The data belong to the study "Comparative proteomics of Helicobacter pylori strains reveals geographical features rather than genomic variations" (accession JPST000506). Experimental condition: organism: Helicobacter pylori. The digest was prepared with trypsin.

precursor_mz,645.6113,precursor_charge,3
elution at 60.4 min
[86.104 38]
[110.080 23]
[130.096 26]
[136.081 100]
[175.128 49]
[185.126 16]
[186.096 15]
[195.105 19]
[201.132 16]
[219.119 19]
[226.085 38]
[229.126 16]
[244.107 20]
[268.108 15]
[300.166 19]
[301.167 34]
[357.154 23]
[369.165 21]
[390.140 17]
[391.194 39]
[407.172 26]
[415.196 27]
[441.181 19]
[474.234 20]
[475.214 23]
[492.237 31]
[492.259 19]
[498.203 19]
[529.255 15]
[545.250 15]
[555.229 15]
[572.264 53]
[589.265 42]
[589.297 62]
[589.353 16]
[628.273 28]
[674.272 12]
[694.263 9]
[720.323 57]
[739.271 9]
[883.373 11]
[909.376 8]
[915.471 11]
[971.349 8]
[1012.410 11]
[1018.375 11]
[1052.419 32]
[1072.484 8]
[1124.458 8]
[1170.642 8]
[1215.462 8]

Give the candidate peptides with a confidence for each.
#1 LGENMTYNEYMPTTDR 99%

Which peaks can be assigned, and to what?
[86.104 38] none
[110.080 23] none
[130.096 26] none
[136.081 100] none
[175.128 49] none
[185.126 16] none
[186.096 15] none
[195.105 19] none
[201.132 16] none
[219.119 19] none
[226.085 38] none
[229.126 16] none
[244.107 20] none
[268.108 15] none
[300.166 19] b3
[301.167 34] none
[357.154 23] none
[369.165 21] none
[390.140 17] none
[391.194 39] y3
[407.172 26] none
[415.196 27] none
[441.181 19] none
[474.234 20] y4-H2O
[475.214 23] y4-NH3
[492.237 31] y4
[492.259 19] none
[498.203 19] y8-NH3^2
[529.255 15] none
[545.250 15] b5
[555.229 15] y9-NH3^2
[572.264 53] y5-NH3
[589.265 42] none
[589.297 62] y5
[589.353 16] none
[628.273 28] b6-H2O
[674.272 12] none
[694.263 9] none
[720.323 57] y6
[739.271 9] none
[883.373 11] y7
[909.376 8] none
[915.471 11] none
[971.349 8] none
[1012.410 11] y8
[1018.375 11] none
[1052.419 32] b9
[1072.484 8] none
[1124.458 8] none
[1170.642 8] none
[1215.462 8] b10

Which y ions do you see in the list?
y3, y4, y5, y6, y7 and y8.